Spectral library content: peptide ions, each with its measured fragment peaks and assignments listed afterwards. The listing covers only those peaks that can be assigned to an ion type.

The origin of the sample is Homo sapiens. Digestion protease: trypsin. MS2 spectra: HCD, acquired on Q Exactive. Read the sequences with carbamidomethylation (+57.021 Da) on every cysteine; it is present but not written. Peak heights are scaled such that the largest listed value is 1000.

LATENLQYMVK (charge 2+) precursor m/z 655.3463
(129.1019; 1000) <y1-H2O>
(157.1333; 960) <a2>
(185.1276; 930) <b2>
(147.1124; 847) <y1>
(130.0857; 601) <y1-NH3>
(895.4614; 585) <y7>
(246.1801; 551) <y2>
(136.0752; 534) <Y immonium>
(540.2841; 479) <y4>
(231.0966; 463) <int. TE>
(1024.5066; 351) <y8>
(203.1030; 330) <int. TE-CO>
(200.1385; 317) <int. NL-CO>
(377.2197; 310) <y3>
(1125.5526; 309) <y9>
(228.1327; 262) <int. NL>
(668.3353; 227) <y5>
(781.4233; 190) <y6>
(651.3190; 186) <y5-NH3>
(405.2082; 166) <int. LQY>
Confidence in the match: very high, 99%

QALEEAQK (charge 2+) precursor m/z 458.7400
(129.1021; 1000) <y1-H2O>
(147.1127; 578) <y1>
(130.0863; 374) <y1-NH3>
(604.2921; 343) <y5>
(449.7335; 327) <p-H2O++>
(101.0710; 324) <a1>
(182.0921; 281) <b2-H2O>
(475.2498; 269) <y4>
(258.1456; 248) <y2-NH3>
(102.0554; 216) <E immonium>
(200.1023; 204) <b2>
(183.0761; 200) <b2-NH3>
(624.2992; 193) <b6-H2O>
(172.1075; 171) <a2>
(717.3725; 170) <y6>
(553.2618; 159) <b5-H2O>
(243.1323; 153) <int. LE>
(346.2085; 150) <y3>
(257.1602; 139) <y2-H2O>
(586.2828; 139) <y5-H2O>
(275.1714; 127) <y2>
(215.1383; 123) <int. LE-CO>
(424.2192; 104) <b4-H2O>
(296.1592; 104) <b3-NH3>
Confidence in the match: very high, 99%

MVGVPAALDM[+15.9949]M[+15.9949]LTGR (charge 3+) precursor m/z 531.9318
(203.1207; 1000) <a2>
(240.1340; 588) <int. PAA>
(288.1363; 553) <b3>
(231.1153; 445) <b2>
(333.1860; 379) <y3>
(104.0530; 362) <M immonium>
(175.1178; 226) <y1>
(232.1394; 224) <y2>
(855.3649; 195) <y7>
(975.4852; 192) <y9-CH4SO>
(446.2703; 187) <y4>
(791.3647; 143) <y7-CH4SO>
(676.3430; 124) <y6-CH4SO>
(604.2883; 124) <y11++>
Confidence in the match: very high, 99%